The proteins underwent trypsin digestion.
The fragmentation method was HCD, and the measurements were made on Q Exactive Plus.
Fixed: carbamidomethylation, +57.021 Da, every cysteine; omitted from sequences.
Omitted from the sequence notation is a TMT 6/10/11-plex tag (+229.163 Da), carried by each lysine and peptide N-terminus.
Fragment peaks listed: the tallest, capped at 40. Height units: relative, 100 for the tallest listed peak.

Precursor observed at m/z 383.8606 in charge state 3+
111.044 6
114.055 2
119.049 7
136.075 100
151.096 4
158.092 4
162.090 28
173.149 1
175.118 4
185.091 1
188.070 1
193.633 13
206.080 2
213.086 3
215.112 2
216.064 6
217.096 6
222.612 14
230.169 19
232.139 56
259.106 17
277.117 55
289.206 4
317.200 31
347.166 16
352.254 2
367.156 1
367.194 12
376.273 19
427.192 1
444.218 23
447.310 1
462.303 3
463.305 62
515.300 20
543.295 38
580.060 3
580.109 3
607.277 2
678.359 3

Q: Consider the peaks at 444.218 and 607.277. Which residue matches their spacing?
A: Spacing 163.059 -> tyrosine (Y), residue mass 163.063.

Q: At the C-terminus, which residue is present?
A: Arginine, symbol R.

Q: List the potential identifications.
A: SPEYPDGR
Assignment confidence: confident, 99%

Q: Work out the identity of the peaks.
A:
| m/z | ion |
|---|---|
| 136.075 | immonium Y |
| 158.092 | y1-NH3 |
| 175.118 | y1 |
| 185.091 | internal PD-CO |
| 213.086 | internal PD |
| 215.112 | y2-NH3 |
| 222.612 | y4 2+ |
| 230.169 | cleaved tag |
| 232.139 | y2 |
| 289.206 | a1 |
| 317.200 | b1 |
| 347.166 | y3 |
| 427.192 | y4-NH3 |
| 444.218 | y4 |
| 515.300 | a3 |
| 543.295 | b3 |
| 607.277 | y5 |

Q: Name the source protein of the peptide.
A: Acetyl-CoA carboxylase 1 (Acaca, Q5SWU9), residues 1667 to 1674.

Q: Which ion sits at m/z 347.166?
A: Ion: y3. m/z: 347.166. Corresponds to the last 3 residues (DGR), charge 1+.

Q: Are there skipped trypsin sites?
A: No missed sites.

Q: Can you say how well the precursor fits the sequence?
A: Calculated m/z: 383.8628; error: -5.7 ppm.